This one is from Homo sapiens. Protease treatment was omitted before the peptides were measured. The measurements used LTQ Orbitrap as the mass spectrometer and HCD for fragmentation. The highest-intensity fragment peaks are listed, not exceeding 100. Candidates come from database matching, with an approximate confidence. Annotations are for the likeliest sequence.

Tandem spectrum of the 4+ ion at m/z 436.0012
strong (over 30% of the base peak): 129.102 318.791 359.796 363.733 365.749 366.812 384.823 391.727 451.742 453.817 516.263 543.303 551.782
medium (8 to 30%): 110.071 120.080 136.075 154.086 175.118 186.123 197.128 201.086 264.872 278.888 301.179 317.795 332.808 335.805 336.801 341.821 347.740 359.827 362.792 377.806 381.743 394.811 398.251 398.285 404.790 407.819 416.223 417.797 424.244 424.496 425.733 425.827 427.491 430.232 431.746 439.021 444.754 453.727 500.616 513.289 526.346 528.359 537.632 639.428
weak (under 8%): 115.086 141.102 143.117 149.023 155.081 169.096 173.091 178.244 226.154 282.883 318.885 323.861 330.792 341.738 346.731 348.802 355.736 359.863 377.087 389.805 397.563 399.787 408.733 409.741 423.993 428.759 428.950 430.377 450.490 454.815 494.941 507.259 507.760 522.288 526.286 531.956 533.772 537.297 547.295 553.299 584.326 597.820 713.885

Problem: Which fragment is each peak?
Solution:
| m/z | ion |
|---|---|
| 543.303 | y14+++ |
| 551.782 | y10++ |
| 451.742 | y8++ |
| 516.263 | y9++ |
| 526.346 | internal-QRLK |
| 500.616 | y13+++ |
| 301.179 | y5++ |
| 175.118 | y1+ |
| 639.428 | b5+ |
| 398.251 | b3+ |
| 416.223 | y7++ |
| 431.746 | precursor-NH3++++ |
| 398.285 | internal-RLK |
| 513.289 | y4-NH3+ |
| 584.326 | y5-NH3+ |
| 507.760 | y9-H2O++ isotope |
| 507.259 | y9-H2O++ |
| 346.731 | b6-H2O++ |
| 355.736 | b6++ |
| 597.820 | b11-NH3++ |

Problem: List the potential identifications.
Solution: LQRLKAEATEAARQR
Chance of being right: 99%
Also possible: none close

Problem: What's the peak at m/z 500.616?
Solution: The ion y13+++ gives the peak at m/z 500.616; it corresponds to the last 13 residues (RLKAEATEAARQR), charge 3+.